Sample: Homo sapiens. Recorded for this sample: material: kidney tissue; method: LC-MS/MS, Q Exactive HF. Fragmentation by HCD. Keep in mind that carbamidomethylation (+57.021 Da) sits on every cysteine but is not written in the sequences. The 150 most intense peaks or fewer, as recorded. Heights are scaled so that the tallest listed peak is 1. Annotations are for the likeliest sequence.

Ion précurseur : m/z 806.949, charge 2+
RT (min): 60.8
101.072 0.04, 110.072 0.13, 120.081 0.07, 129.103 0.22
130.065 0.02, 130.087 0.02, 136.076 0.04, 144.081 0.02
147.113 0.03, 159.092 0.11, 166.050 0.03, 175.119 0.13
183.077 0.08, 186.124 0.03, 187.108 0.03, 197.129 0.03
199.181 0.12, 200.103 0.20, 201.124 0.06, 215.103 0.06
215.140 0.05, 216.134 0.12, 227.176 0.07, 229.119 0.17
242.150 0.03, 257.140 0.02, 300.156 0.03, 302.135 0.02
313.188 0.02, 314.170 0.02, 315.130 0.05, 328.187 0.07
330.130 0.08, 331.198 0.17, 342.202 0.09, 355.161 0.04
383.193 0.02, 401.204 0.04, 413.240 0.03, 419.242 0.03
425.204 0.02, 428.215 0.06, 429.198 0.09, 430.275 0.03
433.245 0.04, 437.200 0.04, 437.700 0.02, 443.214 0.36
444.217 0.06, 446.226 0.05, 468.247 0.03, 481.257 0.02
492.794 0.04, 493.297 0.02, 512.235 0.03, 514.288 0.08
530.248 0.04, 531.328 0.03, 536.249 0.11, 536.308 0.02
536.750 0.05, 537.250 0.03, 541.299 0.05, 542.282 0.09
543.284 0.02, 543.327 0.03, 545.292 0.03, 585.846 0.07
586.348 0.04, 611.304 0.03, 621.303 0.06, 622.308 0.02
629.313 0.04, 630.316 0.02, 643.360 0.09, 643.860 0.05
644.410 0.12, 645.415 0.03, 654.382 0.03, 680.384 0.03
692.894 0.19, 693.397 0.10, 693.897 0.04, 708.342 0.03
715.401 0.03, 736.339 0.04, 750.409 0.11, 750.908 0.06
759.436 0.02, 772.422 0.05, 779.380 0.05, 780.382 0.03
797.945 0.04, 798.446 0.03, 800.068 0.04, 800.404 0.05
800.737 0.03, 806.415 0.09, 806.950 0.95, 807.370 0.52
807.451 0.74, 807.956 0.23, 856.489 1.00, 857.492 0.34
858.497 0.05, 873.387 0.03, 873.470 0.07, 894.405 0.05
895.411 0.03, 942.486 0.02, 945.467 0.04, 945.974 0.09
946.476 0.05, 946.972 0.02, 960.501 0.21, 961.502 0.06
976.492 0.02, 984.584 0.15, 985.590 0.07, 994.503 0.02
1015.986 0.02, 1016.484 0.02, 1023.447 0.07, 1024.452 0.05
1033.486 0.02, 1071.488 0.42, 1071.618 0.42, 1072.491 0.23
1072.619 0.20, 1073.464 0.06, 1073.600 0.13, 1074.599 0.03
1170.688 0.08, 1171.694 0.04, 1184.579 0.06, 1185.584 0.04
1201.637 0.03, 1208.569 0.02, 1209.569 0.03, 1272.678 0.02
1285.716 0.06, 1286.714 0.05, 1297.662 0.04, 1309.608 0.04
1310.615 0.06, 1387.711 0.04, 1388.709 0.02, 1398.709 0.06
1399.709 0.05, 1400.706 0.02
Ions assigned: 175.119 (y1+); 430.275 (y4+); 531.328 (y5+); 644.410 (y6+); 759.436 (y7+); 856.489 (y8+); 984.584 (y9+); 492.794 (y9++); 1071.618 (y10+); 536.308 (y10++); 1170.688 (y11+); 585.846 (y11++); 1285.716 (y12+); 643.360 (y12++); 692.894 (y13++); 750.409 (y14++); 229.119 (b2+); 328.187 (b3+); 443.214 (b4+); 542.282 (b5+); 629.313 (b6+); 425.204 (b4-H2O+); 611.304 (b6-H2O+); 201.124 (a2+); 514.288 (a5+); 797.945 (prec-H2O++); 806.950 (prec++); 187.108 (int VS); 197.129 (int LT-H2O); 215.103 (int DV); 215.140 (int LT); 216.134 (int SK); 302.135 (int DVS); 313.188 (int SKP); 314.170 (int VDV); 330.130 (int DVD); 401.204 (int VDVS); 428.215 (int SKPD); 429.198 (int DVDV); 444.217 (b4+ 13C); 493.297 (y9++ 13C); 543.284 (b5+ 13C); 586.348 (y11++ 13C); 630.316 (b6+ 13C); 643.860 (y12++ 13C); 645.415 (y6+ 13C); 693.397 (y13++ 13C); 693.897 (y13++ 13C2); 750.908 (y14++ 13C); 798.446 (prec-H2O++ 13C); 807.451 (prec++ 13C); 807.956 (prec++ 13C2); 857.492 (y8+ 13C); 858.497 (y8+ 13C2); 985.590 (y9+ 13C); 1072.619 (y10+ 13C); 1171.694 (y11+ 13C); 1286.714 (y12+ 13C)
Best candidate: IDVDVSKPDLTAALR
How sure: almost certain, 99%
Modifications: none | Molecular formula: C70H121N19O24 | Calculated mass: 1611.8832 Da | Bonds covered: 12 of 14 | Protein: Vimentin (VIM, P08670) | Protein's organism: Homo sapiens | Precursor neutral mass: 1611.883 Da